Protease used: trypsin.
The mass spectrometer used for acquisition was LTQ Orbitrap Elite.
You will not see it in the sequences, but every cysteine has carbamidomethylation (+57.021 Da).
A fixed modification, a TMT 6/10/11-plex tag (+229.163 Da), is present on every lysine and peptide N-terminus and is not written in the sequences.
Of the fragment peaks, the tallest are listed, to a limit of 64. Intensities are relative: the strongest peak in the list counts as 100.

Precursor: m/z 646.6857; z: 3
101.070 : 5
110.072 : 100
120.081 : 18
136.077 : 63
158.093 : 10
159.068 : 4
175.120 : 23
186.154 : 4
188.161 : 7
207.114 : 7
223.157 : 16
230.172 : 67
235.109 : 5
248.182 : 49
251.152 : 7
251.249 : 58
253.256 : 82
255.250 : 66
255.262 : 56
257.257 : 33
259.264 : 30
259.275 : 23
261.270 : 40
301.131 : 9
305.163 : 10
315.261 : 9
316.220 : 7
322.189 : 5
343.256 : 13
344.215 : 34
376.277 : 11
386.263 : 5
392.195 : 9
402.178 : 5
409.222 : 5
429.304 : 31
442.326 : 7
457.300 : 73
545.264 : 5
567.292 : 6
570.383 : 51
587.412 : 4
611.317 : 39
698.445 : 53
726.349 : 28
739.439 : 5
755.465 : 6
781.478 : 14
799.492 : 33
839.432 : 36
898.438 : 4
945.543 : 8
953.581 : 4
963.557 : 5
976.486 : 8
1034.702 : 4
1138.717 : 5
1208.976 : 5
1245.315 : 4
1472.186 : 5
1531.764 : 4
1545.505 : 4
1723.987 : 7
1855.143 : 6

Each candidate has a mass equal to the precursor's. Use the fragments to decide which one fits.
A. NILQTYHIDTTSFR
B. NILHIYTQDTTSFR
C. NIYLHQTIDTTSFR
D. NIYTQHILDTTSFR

Chosen: A (NILQTYHIDTTSFR). Tally of matched b and y ions: 12 for A, 8 for B, 8 for C and 8 for D.

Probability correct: 0.99
Annotation: {"y1 +R": 175.120, "y2 +F": 322.189, "y3 +S": 409.222, "y5 +TT": 611.317, "y6 +D": 726.349, "y7 +I": 839.432, "y8 +H": 976.486, "b1 +N": 344.215, "b2 +I": 457.300, "b3 +L": 570.383, "b4 +Q": 698.445, "b5 +T": 799.492, "y1-NH3": 158.093, "y2-NH3": 305.163, "y3-NH3": 392.195, "b5-H2O": 781.478, "a1": 316.220, "a2": 429.304, "SF-CO internal": 207.114, "HI-CO internal": 223.157, "SF internal": 235.109, "HI internal": 251.152, "YH internal": 301.131, "TYH internal": 402.178, "Q immonium": 101.070, "H immonium": 110.072, "F immonium": 120.081, "Y immonium": 136.077, "whole tag": 230.172}